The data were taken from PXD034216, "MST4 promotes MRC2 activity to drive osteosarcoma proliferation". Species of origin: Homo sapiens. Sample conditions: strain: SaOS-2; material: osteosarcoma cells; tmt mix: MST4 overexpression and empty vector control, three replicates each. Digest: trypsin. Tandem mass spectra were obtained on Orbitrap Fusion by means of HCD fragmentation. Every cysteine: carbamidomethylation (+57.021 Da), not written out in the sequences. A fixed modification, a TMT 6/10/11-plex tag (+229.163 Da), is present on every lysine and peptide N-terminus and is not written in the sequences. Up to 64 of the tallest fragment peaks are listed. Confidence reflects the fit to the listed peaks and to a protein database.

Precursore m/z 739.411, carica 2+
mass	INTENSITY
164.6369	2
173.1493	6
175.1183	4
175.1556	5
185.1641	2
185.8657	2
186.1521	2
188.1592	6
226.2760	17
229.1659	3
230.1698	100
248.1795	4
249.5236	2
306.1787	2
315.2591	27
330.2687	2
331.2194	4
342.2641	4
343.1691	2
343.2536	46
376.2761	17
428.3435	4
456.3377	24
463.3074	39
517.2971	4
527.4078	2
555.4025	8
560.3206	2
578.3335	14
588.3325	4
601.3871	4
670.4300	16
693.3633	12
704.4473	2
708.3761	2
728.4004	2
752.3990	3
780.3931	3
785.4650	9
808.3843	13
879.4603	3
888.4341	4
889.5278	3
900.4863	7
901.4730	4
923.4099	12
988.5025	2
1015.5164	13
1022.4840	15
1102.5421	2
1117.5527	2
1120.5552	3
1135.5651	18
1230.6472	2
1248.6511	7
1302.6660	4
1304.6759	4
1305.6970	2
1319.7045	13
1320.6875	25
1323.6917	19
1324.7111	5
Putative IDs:
1. IIVDDDDSK - high, 99%
PTMs: only the fixed ones
Elemental formula: C58[13C]8H110N12[15N]2O23
Calculated monoisotopic mass: 1476.8077 Da
Protein: Maspardin (SPG21, Q9NZD8)
What each peak is: whole tag = 230.1698, a(1) = 315.2591, b(1) = 343.2536, y(1) = 376.2761, a(2) = 428.3435, b(2) = 456.3377, y(2) = 463.3074, a(3) = 527.4078, b(3) = 555.4025, y(3)-H2O = 560.3206, y(3) = 578.3335, b(4) = 670.4300, y(4) = 693.3633, b(5) = 785.4650, y(5) = 808.3843, b(6) = 900.4863, y(6) = 923.4099, b(7) = 1015.5164, y(7) = 1022.4840, b(8) = 1102.5421, y(8)-H2O = 1117.5527, y(8) = 1135.5651